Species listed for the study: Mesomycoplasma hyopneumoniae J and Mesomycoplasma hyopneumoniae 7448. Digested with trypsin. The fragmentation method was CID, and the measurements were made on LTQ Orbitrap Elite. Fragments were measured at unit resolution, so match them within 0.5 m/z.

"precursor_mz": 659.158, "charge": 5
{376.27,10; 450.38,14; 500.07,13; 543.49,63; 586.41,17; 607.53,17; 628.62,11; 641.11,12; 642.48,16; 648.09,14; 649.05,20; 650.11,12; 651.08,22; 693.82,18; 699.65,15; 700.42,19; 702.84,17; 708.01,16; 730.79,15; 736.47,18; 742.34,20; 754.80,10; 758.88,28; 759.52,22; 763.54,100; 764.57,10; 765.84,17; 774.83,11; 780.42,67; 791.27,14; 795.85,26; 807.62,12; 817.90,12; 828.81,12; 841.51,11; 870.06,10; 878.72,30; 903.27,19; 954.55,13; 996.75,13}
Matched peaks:
m/z 376.27: y3
m/z 450.38: y8^2
m/z 543.49: y10^2
m/z 586.41: y5
m/z 607.53: y11^2
m/z 651.08: y12^2
m/z 700.42: y6
m/z 708.01: y13^2
m/z 742.34: y20^3
m/z 780.42: y21^3
m/z 841.51: b7
m/z 878.72: y16^2
m/z 954.55: b8
m/z 996.75: b17^2
Best candidate: LENQKDLLNQDPKVELNSQSVAKNPLNSR (99%)
Formula: C139H235N43O49
Calculated monoisotopic mass: 3290.7219 Da
Explained intensity: 41%
Backbone bonds with an ion: 12 of 28
From protein: Small ribosomal subunit protein uS5 (rpsE, Q4AAF7)
Precursor neutral mass: 3290.754 Da
Residues whose order the peaks leave open: L1-L7, Q10-K13, V14-L16, S20-V21, A22-K23, P25-L26, N27-R29